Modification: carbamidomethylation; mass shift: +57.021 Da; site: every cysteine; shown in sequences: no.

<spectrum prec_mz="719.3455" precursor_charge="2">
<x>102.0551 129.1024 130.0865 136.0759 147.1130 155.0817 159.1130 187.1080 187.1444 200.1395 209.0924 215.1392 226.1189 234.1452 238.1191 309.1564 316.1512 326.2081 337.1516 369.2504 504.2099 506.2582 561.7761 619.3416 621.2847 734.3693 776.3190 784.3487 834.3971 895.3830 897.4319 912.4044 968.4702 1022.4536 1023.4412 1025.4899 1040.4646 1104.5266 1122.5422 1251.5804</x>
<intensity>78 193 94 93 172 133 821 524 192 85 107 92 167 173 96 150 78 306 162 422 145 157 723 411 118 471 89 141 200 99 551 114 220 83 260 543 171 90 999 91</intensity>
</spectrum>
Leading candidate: SVEPGAYN[Deamidated]GSQLSK, almost certain, 99%
Molecular formula: C61H96N16O24
Theoretical neutral mass: 1436.6783 Da
Intensity explained: 69%
Stretches of unproven order: S1-V2, G9-L12
Assigned peaks: 1122.5422 (y11), 159.1130 (a2), 561.7761 (y11^2), 897.4319 (y8), 1025.4899 (y10), 187.1080 (b2), 734.3693 (y7), 619.3416 (y6), 968.4702 (y9), 129.1024 (y1-H2O), 234.1452 (y2), 147.1130 (y1), 226.1189 (PGA internal), 504.2099 (PGAYN[Deamidated] internal), 155.0817 (PG internal), 130.0865 (y1-NH3), 136.0759 (Imm-Y), 1251.5804 (y12), 1104.5266 (y11-H2O), 316.1512 (b3), 102.0551 (Imm-E)

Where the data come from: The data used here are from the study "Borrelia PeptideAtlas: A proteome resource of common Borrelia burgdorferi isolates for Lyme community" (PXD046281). The sample analysed here came from Borreliella burgdorferi. Experimental condition: run type: fraction series; strain: B31-5A4; extract: total proteome, high pH reversed-phase fractionation; fraction: fraction 8.